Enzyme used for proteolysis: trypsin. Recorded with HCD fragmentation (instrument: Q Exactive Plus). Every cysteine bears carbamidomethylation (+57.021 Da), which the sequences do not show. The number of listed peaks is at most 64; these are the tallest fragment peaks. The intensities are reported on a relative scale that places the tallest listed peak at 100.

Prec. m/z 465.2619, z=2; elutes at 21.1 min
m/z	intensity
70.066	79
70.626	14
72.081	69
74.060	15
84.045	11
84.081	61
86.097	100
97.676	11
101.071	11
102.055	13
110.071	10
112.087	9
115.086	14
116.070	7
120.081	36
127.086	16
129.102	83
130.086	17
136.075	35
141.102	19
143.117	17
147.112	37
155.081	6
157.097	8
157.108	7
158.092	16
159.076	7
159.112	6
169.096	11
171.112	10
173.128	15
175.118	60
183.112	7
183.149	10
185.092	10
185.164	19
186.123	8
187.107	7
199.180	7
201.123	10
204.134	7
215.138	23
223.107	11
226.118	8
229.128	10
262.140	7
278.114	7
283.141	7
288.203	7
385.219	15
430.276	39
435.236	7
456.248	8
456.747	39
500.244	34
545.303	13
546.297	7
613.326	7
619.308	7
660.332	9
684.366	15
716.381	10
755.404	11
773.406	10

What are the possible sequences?
* RIN[+0.9840]DLAAR 0.99

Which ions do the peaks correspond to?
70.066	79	unknown
70.626	14	unknown
72.081	69	unknown
74.060	15	unknown
84.045	11	unknown
84.081	61	unknown
86.097	100	immonium L/I
97.676	11	unknown
101.071	11	unknown
102.055	13	unknown
110.071	10	unknown
112.087	9	immonium R-NH3
115.086	14	unknown
116.070	7	unknown
120.081	36	unknown
127.086	16	unknown
129.102	83	unknown
130.086	17	unknown
136.075	35	unknown
141.102	19	unknown
143.117	17	unknown
147.112	37	unknown
155.081	6	unknown
157.097	8	unknown
157.108	7	y1-H2O
158.092	16	y1-NH3
159.076	7	unknown
159.112	6	unknown
169.096	11	unknown
171.112	10	unknown
173.128	15	unknown
175.118	60	y1
183.112	7	unknown
183.149	10	unknown
185.092	10	unknown
185.164	19	unknown
186.123	8	unknown
187.107	7	unknown
199.180	7	unknown
201.123	10	unknown
204.134	7	unknown
215.138	23	unknown
223.107	11	unknown
226.118	8	unknown
229.128	10	y2-NH3
262.140	7	unknown
278.114	7	unknown
283.141	7	unknown
288.203	7	unknown
385.219	15	b3
430.276	39	y4
435.236	7	unknown
456.248	8	unknown
456.747	39	precursor-NH3++
500.244	34	b4
545.303	13	y5
546.297	7	unknown
613.326	7	b5
619.308	7	unknown
660.332	9	y6
684.366	15	b6
716.381	10	unknown
755.404	11	b7
773.406	10	y7

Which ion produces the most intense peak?
The peak at m/z 86.097 belongs to immonium L/I, i.e. the immonium ion of leucine or isoleucine.